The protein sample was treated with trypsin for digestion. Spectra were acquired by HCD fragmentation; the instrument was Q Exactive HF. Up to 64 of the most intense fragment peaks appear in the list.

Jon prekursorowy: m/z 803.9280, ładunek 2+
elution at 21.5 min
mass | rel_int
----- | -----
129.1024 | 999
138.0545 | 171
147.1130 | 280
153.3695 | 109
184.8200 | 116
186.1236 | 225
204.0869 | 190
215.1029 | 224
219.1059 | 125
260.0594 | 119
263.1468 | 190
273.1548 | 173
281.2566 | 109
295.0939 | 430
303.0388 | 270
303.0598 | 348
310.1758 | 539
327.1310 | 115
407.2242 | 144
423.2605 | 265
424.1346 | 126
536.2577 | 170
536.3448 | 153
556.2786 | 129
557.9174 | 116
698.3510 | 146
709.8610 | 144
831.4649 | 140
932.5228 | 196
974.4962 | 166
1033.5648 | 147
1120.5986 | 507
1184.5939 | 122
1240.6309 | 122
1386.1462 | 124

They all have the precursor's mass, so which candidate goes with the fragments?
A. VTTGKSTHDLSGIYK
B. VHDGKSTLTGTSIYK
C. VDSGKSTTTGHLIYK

Option C, VDSGKSTTTGHLIYK. Ion matches (b and y): 4 for A, 4 for B and 11 for C.

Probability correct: 99%
Peak annotations: 129.10: y1-H2O+, 147.11: y1+, 215.10: b2+, 273.15: int. SGK, 310.18: y2+, 423.26: y3+, 536.26: b11++, 536.34: y4+, 556.28: b6-H2O+, 831.46: y7+, 932.52: y8+, 1033.56: y9+, 1120.60: y10+, 1184.59: b12+